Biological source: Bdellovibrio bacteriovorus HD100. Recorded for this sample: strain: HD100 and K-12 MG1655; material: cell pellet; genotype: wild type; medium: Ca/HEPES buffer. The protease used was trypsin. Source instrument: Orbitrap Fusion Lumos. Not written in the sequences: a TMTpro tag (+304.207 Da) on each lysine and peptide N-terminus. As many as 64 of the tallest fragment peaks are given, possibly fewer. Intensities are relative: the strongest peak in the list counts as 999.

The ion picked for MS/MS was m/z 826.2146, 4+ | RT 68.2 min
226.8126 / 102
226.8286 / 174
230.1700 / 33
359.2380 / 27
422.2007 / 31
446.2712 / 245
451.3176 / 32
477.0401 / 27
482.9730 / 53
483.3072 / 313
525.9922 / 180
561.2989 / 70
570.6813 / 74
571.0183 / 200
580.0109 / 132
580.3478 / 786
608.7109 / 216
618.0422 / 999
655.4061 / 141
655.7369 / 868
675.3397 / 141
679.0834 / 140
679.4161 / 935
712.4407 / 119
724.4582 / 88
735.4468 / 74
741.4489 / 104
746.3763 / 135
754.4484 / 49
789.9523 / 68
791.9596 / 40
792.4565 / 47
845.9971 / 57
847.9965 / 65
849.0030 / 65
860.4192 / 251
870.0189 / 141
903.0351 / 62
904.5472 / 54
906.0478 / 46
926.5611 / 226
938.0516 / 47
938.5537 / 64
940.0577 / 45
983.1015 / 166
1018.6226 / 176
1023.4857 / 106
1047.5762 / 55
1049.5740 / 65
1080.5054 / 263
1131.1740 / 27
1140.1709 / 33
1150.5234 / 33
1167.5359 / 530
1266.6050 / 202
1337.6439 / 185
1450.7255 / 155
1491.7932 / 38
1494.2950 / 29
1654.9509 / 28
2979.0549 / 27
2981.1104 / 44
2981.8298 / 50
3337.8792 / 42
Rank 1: KYKDQYILAVSGYNANDSAIR - 0.99
Molecular formula: C130[13C]21H240N32[15N]6O43
Calculated monoisotopic mass: 3300.8288 Da
Error: +0.1 ppm
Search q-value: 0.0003
Protein: Soluble lytic murein transglycosylase (Bd1285, Q6MNH0)
Location: 669-689
Annotation: {"359.24": "y3", "422.20": "y8-17^2+", "446.27": "y4", "483.31": "b4^3+", "525.99": "b5^3+", "561.30": "y5", "580.35": "b6^3+", "618.04": "b7^3+", "655.74": "b8^3+", "675.34": "y6", "679.42": "b9^3+", "712.44": "b10^3+", "724.46": "b4^2+", "741.45": "b11^3+", "746.38": "y7", "860.42": "y8", "870.02": "b6^2+", "926.56": "b7^2+", "983.10": "b8^2+", "1018.62": "b9^2+", "1023.49": "y9", "1080.51": "y10", "1131.17": "b12-18^2+", "1140.17": "b12^2+", "1167.54": "y11", "1266.61": "y12", "1337.64": "y13", "1450.73": "y14"}